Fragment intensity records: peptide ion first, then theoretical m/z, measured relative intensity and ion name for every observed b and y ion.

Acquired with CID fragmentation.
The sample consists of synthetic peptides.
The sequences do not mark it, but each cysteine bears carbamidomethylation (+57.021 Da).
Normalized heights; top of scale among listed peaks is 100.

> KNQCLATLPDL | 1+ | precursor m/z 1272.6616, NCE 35
371.204 1 b3
457.266 1 y4
531.234 1 b4
558.313 1 y5
629.350 1 y6
644.318 3 b5
715.356 10 b6
742.435 1 y7
816.403 8 b7
902.465 1 y8
929.487 100 b8
1026.540 2 b9
1030.524 1 y9
1141.567 20 b10
1144.567 1 y10

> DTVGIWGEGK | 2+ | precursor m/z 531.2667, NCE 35
204.134 7 y2
217.082 9 b2
316.150 7 b3
333.177 4 y3
345.184 1 y6++
373.172 13 b4
390.198 27 y4
423.229 46 y8++
473.753 16 y9++
486.256 43 b5
576.278 79 y5
672.335 14 b6
689.362 18 y6
729.357 6 b7
746.383 100 y7
845.452 28 y8
858.399 9 b8
915.421 4 b9
946.499 1 y9

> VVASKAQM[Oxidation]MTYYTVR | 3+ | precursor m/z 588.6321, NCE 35
175.119 1 y1
199.144 6 b2
243.158 1 b5++
270.181 1 b3
274.187 1 y2
342.706 1 b7++
351.184 1 y5++
357.213 1 b4
375.235 1 y3
401.708 1 y6++
416.223 1 b8++
467.229 1 y7++
481.744 1 b9++
485.308 1 b5
532.267 2 b10++
538.298 4 y4
540.746 2 y8++
604.776 3 y9++
613.799 1 b11++
640.294 1 y10++
684.404 1 b7
695.331 1 b12++
701.362 2 y5
704.342 1 y11++
745.855 1 b13++
747.858 5 y12++
783.376 100 y13++
802.409 1 y6
831.439 1 b8
832.910 4 y14++
933.450 1 y7
962.480 1 b9
1063.527 1 b10
1080.485 1 y8
1208.544 1 y9

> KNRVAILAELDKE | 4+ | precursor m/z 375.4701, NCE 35
122.076 1 b2++
133.754 1 b3+++
148.060 2 y1
166.776 1 b4+++
196.095 1 y3++
200.127 1 b3++
228.150 3 b6+++
243.145 1 b2
249.661 1 b4++
252.637 35 y4++
265.845 2 b7+++
276.155 4 y2
285.180 2 b5++
289.524 21 b8+++
317.158 8 y5++
332.538 46 b9+++
341.722 10 b6++
352.677 3 y6++
391.182 47 y3
398.264 81 b7++
399.246 41 b3
408.575 1 b11+++
433.782 100 b8++
451.273 1 b12+++
457.593 1 y12+++
498.303 99 b9++
498.315 99 b4
504.266 58 y4
554.846 2 b10++
569.352 1 b5
612.359 1 b11++
633.309 7 y5
682.436 1 b6
704.346 1 y6
795.520 1 b7
866.557 1 b8

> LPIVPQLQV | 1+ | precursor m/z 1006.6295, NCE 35
324.228 1 b3
359.229 3 y3
423.297 2 b4
487.287 1 y4
520.349 1 b5
584.340 100 y5
648.408 8 b6
683.409 15 y6
761.492 21 b7
796.493 1 y7
889.551 23 b8
893.545 3 y8

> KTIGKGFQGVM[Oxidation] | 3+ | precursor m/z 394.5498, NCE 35
166.053 37 y1
172.121 1 b3++
230.150 2 b2
265.122 2 y2
293.190 1 b6++
322.143 5 y3
343.234 6 b3
366.724 2 b7++
400.255 1 b4
420.208 1 y8++
430.753 8 b8++
450.202 4 y4
459.264 5 b9++
476.750 1 y9++
508.798 100 b10++
527.273 4 y10++
528.350 3 b5
585.372 1 b6
597.270 1 y5
654.292 1 y6
732.440 1 b7
782.387 1 y7
839.408 1 y8
860.499 1 b8
917.520 1 b9
952.492 1 y9

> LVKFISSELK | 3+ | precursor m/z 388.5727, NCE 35
147.113 1 y1
171.131 1 b3++
195.123 1 y3++
213.160 10 b2
238.639 2 y4++
244.665 1 b4++
260.197 12 y2
282.155 8 y5++
301.207 4 b5++
338.697 1 y6++
341.255 1 b3
344.723 3 b6++
412.232 1 y7++
452.761 4 b8++
476.271 100 y4
476.279 100 y8++
488.323 2 b4
509.303 1 b9++
525.813 26 y9++
563.304 24 y5
601.407 5 b5
676.388 1 y6
688.439 1 b6
775.471 1 b7
823.456 4 y7
904.514 1 b8

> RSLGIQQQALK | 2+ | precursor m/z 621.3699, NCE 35
244.140 5 b2
260.197 19 y2
264.169 1 b5++
328.198 6 b6++
331.234 14 y3
357.224 7 b3
358.208 1 y6++
392.227 8 b7++
414.246 18 b4
443.261 7 y8++
456.257 24 b8++
459.293 6 y4
491.775 54 b9++
527.330 38 b5
543.319 2 y10++
548.317 12 b10++
587.351 7 y5
655.389 41 b6
715.410 10 y6
783.447 31 b7
828.494 2 y7
885.515 7 y8
911.506 35 b8
982.543 100 b9
998.599 4 y9
1085.631 8 y10
1095.627 98 b10

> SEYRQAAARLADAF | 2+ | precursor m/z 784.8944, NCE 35
237.123 1 y2
352.150 1 y3
380.145 1 b3
382.208 1 y7++
403.693 1 b7++
423.187 1 y4
439.212 1 b8++
517.262 4 b9++
517.275 4 y10++
536.246 3 b4
536.271 3 y5
573.804 1 b10++
595.325 2 y11++
609.323 1 b11++
664.305 1 b5
666.836 100 b12++
676.857 40 y12++
692.373 2 y6
702.355 5 b13++
735.342 1 b6
741.378 1 y13++
763.410 3 y7
806.379 1 b7
834.447 2 y8
877.416 2 b8
905.484 2 y9
1033.517 3 b9
1033.542 3 y10
1189.644 1 y11

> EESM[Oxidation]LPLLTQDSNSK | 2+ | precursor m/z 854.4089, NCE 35
259.092 1 b2
346.124 2 b3
348.188 2 y3
390.180 1 y7++
435.220 3 y4
446.722 1 y8++
493.160 2 b4
503.264 1 y9++
550.247 5 y5
551.791 2 y10++
606.244 11 b5
608.333 1 y11++
678.305 12 y6
681.850 2 y12++
703.297 1 b6
725.366 16 y13++
779.353 43 y7
789.888 1 y14++
816.381 7 b7
892.437 21 y8
929.465 12 b8
1005.521 4 y9
1030.513 3 b9
1102.574 100 y10
1158.571 2 b10
1215.658 11 y11
1273.598 2 b11
1360.630 1 b12
1362.693 1 y12
1449.725 1 y13
1474.673 1 b13
1561.705 1 b14

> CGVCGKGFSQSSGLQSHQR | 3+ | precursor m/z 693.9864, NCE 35
218.059 3 b2
303.178 21 y2
317.128 33 b3
328.167 6 y5++
360.152 2 b7++
384.709 8 y6++
413.220 67 y7++
440.236 43 y3
456.736 12 y8++
477.158 17 b4
477.202 17 b9++
500.252 8 y9++
527.268 61 y4
534.180 2 b5
541.231 11 b10++
564.281 11 y10++
607.797 19 y11++
628.263 9 b12++
655.327 59 y5
662.275 100 b6
681.331 5 y12++
709.842 13 y13++
713.316 6 b14++
719.296 12 b7
768.411 24 y6
777.345 13 b15++
802.400 41 y15++
820.861 9 b16++
825.433 35 y7
866.365 12 b8
882.416 48 y16++
889.391 7 b17++
912.465 28 y8
931.950 23 y17++
953.397 32 b9
953.420 32 b18++
960.461 12 y18++
999.497 29 y9
1081.455 14 b10
1127.555 5 y10
1168.487 2 b11
1214.587 2 y11
1255.519 1 b12
1312.541 3 b13
1425.625 3 b14
1640.716 1 b16